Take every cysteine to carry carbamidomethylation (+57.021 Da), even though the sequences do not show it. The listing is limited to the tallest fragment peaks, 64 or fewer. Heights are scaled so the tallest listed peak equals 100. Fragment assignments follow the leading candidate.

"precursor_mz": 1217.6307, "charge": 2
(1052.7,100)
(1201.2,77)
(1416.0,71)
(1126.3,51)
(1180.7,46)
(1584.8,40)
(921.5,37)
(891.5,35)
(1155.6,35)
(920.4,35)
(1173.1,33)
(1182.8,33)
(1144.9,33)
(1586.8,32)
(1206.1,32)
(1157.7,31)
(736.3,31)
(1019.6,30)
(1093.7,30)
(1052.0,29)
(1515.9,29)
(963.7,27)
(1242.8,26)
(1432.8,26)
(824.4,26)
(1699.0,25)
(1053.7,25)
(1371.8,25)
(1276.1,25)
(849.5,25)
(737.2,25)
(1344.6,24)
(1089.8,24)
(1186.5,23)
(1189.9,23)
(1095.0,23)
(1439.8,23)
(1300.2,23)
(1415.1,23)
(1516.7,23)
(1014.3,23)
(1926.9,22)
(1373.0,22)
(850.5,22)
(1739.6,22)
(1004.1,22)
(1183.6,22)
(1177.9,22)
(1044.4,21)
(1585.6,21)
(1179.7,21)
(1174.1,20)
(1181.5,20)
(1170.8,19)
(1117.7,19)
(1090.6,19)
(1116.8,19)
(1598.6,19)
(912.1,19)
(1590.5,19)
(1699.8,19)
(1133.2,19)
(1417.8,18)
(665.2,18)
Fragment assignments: 665.2 [y(6)], 736.3 [y(7) +A], 849.5 [y(8) +L], 920.4 [y(9) +A], 1019.6 [y(10) +V], 1052.0 [y(20)++], 1344.6 [b(12)], 1699.0 [b(16)], 1116.8 [b(10) or y(21)-H2O++], 1699.8 [b(16) isotope]
Putative peptide: ALFPTSEQELVEAVALAVNM(ox)GTK
Probability correct: 90%
Matched intensity: 14%; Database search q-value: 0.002; Organism: Ceratopteris richardii; Neutral mass: 2433.247 Da

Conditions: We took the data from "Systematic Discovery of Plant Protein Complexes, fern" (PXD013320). Derived from Ceratopteris richardii. Conditions of this sample: run type: fraction series; material: frond extract; extract: native extract, size exclusion chromatography. enzyme=trypsin. The spectra were recorded on Orbitrap Fusion. Fragments were measured at unit resolution, so match them within 0.5 m/z.